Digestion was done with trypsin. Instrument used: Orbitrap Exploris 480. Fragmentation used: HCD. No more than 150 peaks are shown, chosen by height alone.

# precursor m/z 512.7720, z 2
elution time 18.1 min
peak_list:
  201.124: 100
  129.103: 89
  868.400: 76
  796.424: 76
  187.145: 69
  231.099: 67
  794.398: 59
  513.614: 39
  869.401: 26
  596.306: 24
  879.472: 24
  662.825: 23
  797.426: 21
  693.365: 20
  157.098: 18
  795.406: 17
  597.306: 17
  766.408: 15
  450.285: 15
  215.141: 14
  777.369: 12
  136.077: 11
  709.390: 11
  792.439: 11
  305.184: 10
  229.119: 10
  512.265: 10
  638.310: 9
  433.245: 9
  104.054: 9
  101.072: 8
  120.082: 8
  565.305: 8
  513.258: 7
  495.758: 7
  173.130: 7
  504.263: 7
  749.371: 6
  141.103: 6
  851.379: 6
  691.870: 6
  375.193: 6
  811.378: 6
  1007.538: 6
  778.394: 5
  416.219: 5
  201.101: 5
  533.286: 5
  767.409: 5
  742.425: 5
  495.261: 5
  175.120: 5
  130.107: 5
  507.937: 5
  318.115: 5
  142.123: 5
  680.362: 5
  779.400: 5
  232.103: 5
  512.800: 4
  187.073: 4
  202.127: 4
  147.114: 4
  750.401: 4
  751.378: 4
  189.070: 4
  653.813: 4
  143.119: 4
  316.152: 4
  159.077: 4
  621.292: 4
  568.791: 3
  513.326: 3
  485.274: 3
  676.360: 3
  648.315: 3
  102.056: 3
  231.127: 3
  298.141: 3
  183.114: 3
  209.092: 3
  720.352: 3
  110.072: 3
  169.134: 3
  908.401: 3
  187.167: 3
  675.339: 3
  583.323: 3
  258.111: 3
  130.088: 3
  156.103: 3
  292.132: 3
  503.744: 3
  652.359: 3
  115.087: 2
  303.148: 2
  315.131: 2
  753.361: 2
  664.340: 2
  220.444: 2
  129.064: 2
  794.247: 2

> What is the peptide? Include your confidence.
DISLYQGTK [99%]

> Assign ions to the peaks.
101.072 immonium Q | 129.103 y1-H2O | 130.088 y1-NH3 | 130.107 y1-H2O 13C | 136.077 immonium Y | 147.114 y1 | 201.124 a2 | 202.127 a2 13C | 229.119 b2 | 298.141 b3-H2O | 305.184 y3 | 316.152 b3 | 416.219 y4-NH3 | 433.245 y4 | 504.263 precursor-NH3++ | 596.306 y5 | 597.306 y5 13C | 709.390 y6 | 720.352 b6 | 777.369 b7 | 796.424 y7 | 797.426 y7 13C
Likely interfering peptide: GVGYRFNPD [z=2] - 157.098 b2 | 231.099 y2 | 533.286 b5 | 648.315 y5 | 794.398 b7 | 811.378 y6 | 868.400 y7